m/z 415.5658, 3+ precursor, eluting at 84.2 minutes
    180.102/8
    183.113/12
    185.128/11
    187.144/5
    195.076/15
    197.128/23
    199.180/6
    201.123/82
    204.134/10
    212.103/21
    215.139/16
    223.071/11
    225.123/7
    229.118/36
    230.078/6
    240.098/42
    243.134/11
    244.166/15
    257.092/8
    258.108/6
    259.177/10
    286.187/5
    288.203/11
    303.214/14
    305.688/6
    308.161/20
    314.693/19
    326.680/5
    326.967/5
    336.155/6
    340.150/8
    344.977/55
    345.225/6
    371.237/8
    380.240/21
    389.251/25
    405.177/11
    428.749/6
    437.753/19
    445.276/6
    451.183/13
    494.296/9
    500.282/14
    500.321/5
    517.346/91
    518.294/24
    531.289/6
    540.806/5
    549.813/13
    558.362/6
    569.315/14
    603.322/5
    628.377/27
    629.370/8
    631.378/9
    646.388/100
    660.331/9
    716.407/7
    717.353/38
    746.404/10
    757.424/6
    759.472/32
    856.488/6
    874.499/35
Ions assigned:
| m/z | ion |
|---|---|
| 187.14 | int TL-CO |
| 197.13 | int TL-H2O |
| 201.12 | int LD-CO |
| 215.14 | int TL |
| 225.12 | int LE-H2O |
| 229.12 | int LD |
| 240.10 | b2-H2O |
| 243.13 | int LE |
| 258.11 | b2 |
| 259.18 | y4²⁺ |
| 286.19 | y2-NH3 |
| 303.21 | y2 |
| 314.69 | y5-H2O²⁺ |
| 371.24 | y6-H2O²⁺ |
| 380.24 | y6²⁺ |
| 428.75 | y7-H2O²⁺ |
| 437.75 | y7²⁺ |
| 494.30 | y8²⁺ |
| 500.28 | int ETLR |
| 500.32 | y4-NH3 |
| 517.35 | y4 |
| 549.81 | y9-NH3²⁺ |
| 628.38 | y5-H2O |
| 646.39 | y5 |
| 759.47 | y6 |
| 856.49 | y7-H2O |
| 874.50 | y7 |
Best match: EQLDLETLRK
Confidence: 99%
Error: -1.3 ppm; Matched intensity: 60%; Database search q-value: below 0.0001; Taxon: Chlorobaculum tepidum; Stretches of unproven order: E1-Q2, T7-L8, R9-K10

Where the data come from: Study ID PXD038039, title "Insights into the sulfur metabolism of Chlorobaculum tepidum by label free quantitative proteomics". The sample under study is from Chlorobaculum tepidum TLS. Recorded for this sample: material: whole cell lysate; time: 40 hours post incubation. Proteolysis: trypsin. How were the ions fragmented? By HCD.